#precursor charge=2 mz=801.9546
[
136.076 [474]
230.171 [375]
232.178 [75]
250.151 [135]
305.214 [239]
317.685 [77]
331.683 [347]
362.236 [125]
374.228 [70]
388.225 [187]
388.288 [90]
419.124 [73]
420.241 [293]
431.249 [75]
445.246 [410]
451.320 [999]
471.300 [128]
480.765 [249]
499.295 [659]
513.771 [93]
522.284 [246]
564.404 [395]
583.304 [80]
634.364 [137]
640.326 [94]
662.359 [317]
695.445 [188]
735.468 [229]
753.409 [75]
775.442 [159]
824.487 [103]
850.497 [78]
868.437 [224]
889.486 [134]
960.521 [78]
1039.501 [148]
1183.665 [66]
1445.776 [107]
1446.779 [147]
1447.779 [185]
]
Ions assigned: y(1) +K[TMTpro] (451.320), y(2) +L (564.404), y(4) +GN (735.468), y(5) +D (850.497), y(8) +YGL (1183.665), b(1) +[TMTpro]-D (420.241), b(2) +Y (583.304), b(3) +G (640.326), b(4) +L (753.409), b(5) +D (868.437), b(7) +GN (1039.501), imm. Y (136.076), intact tag (305.214)
Rank 1: [TMTpro]-DYGLDGNLK[TMTpro], probability 0.99
Formula: C59[13C]14H117N13[15N]4O22; Explained intensity: 41%; Precursor neutral mass: 1601.895 Da; Stretches of unproven order: G6-N7

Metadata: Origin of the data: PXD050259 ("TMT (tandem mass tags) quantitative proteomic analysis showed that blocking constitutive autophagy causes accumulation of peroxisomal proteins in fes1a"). The material is from Arabidopsis thaliana. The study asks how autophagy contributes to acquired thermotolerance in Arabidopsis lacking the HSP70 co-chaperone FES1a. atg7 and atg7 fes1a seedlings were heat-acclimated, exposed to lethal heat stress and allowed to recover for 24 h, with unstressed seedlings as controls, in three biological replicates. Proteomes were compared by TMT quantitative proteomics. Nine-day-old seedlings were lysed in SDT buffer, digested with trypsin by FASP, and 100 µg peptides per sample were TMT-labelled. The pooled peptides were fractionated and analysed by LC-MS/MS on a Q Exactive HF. The sample: material: seedlings; medium: MS solid medium. The protease used was trypsin. Tandem mass spectra were obtained on Q Exactive HF by means of HCD fragmentation.